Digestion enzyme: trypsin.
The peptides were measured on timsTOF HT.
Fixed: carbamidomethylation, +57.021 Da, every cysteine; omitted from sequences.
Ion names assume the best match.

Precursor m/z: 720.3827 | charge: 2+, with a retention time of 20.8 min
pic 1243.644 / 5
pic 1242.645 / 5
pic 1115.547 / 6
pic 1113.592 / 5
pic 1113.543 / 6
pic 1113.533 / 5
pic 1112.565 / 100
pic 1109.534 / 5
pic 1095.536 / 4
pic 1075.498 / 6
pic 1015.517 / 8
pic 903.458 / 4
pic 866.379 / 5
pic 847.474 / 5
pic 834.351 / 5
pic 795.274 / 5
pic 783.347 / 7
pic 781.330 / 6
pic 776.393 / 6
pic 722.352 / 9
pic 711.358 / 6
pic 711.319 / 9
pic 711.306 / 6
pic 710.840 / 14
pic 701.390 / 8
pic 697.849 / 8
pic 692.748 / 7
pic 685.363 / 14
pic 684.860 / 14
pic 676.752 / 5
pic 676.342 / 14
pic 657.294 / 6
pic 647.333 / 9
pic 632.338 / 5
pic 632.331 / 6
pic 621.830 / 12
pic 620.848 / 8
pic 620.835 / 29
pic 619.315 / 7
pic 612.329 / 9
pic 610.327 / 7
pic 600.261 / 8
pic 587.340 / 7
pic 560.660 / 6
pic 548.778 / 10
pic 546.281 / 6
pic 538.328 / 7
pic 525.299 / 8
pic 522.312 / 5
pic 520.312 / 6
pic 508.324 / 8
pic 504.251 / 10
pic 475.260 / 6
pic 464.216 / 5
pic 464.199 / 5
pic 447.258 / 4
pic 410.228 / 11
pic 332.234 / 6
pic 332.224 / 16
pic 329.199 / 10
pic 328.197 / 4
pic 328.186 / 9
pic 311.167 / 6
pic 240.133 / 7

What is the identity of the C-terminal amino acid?
K, that is, lysine.

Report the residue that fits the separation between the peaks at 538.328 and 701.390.
The distance between the peaks is 163.062, which fits the residue mass of tyrosine (Y), 163.063.

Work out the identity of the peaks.
y3 at 332.234, y4 at 447.258, y5 at 610.327, y8 at 1015.517, y9 at 1112.565, y10²⁺ at 620.835, y11²⁺ at 684.860, b3 at 328.197, b5 at 538.328, b6 at 701.390, b11²⁺ at 647.333, y9-NH3 at 1095.536, y10-NH3²⁺ at 612.329, y11-NH3²⁺ at 676.342, b3-NH3 at 311.167, int YDGK at 464.216, y11²⁺ isotope at 685.363

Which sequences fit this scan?
AQKPIYEYDGKK [very strong, 99%]

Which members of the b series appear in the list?
b3, b5, b6 and b11.

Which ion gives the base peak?
m/z 1112.565 is due to y9, that is, the last 9 residues (PIYEYDGKK), charge 1+.